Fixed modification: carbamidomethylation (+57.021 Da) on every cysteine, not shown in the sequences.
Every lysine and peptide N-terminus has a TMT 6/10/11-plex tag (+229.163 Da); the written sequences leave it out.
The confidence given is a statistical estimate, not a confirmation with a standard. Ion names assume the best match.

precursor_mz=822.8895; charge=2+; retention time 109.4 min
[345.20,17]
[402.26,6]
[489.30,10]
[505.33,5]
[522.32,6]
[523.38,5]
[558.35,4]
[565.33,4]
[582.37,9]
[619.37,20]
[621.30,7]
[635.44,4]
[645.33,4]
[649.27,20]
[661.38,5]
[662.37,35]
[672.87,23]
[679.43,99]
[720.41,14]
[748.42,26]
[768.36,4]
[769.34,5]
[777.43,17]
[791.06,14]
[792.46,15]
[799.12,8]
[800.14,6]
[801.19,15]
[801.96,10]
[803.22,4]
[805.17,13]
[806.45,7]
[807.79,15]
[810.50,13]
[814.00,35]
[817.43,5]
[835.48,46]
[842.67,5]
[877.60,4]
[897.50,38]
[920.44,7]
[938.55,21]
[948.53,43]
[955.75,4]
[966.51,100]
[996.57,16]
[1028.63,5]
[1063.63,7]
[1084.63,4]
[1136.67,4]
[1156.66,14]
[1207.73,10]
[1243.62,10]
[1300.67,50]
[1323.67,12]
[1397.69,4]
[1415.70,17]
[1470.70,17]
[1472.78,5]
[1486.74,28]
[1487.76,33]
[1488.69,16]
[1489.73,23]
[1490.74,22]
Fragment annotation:
  345.20 b1
  402.26 b2
  489.30 b3
  565.33 y4-NH3
  582.37 y4
  621.30 a4
  649.27 b4
  661.38 y5-H2O
  662.37 y5-NH3
  679.43 y5
  720.41 a5
  748.42 b5
  792.46 y6-H2O
  810.50 y6
  814.00 prec-H2O++
  817.43 b6-H2O
  835.48 b6
  897.50 y7
  948.53 b7-H2O
  966.51 b7
  996.57 y8
  1063.63 b8
  1156.66 y9
  1243.62 y10
  1300.67 y11
  1323.67 b10
  1470.70 b11
Match: DGSCVSMPPYFR
Assignment confidence: confident
Molecular formula: C69[13C]4H110N17[15N]O21S2 | Calculated monoisotopic mass: 1643.7639 Da | Error: +0.3 ppm | Source protein: Folylpolyglutamate synthase, mitochondrial (FPGS, Q05932) | Neutral mass: 1643.764 Da | Residues whose order the peaks leave open: P9-Y10

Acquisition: This one is from Homo sapiens. Sample details: run type: fraction series; strain: Jurkat; material: cells; health: T-cell acute lymphoblastic leukemia cell line; time: 4 hours; tmt channels: vehicle (DMSO) x3, ALV1 1 µM, ALV2 1 µM; fraction: 13. Digest: trypsin. Acquired on Orbitrap Fusion Lumos with CID. Fragment m/z values are accurate only to about 0.5.